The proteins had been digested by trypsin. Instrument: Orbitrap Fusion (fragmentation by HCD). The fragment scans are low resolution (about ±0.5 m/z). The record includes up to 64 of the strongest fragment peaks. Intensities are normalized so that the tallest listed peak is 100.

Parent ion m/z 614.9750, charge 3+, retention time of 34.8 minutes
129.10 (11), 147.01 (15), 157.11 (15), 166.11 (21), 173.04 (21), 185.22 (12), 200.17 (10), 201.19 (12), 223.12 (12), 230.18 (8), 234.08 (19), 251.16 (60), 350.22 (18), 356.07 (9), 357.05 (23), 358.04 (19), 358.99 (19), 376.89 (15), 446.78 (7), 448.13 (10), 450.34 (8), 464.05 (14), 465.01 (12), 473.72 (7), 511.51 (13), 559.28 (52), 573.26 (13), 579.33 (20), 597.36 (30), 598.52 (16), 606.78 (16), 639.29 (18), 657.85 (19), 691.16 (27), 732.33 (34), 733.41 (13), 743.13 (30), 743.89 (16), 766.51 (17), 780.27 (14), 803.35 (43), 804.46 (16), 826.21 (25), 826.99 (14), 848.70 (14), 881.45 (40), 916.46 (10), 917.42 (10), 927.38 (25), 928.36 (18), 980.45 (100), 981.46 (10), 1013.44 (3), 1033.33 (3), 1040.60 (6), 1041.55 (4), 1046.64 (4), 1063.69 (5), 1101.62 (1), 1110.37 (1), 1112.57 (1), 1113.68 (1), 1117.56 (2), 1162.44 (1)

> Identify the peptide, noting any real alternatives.
AQEQHSVFLATDRVNQ
Estimated confidence: 99%

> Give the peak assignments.
* 147.01 = y1
* 732.33 = y6
* 803.35 = y7
* 916.46 = y8
* 1063.69 = y9
* 1162.44 = y10
* 200.17 = b2
* 780.27 = b7
* 927.38 = b8
* 464.05 = b8++
* 1040.60 = b9
* 606.78 = b11++
* 129.10 = y1-H2O
* 1046.64 = y9-NH3
* 733.41 = y6 13C
* 804.46 = y7 13C
* 928.36 = b8 13C
* 1041.55 = b9 13C

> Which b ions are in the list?
b2, b7, b8, b9 and b11.

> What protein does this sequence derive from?
R-spondin-2 (Rspo2, Q8BFU0), residues 228 to 243.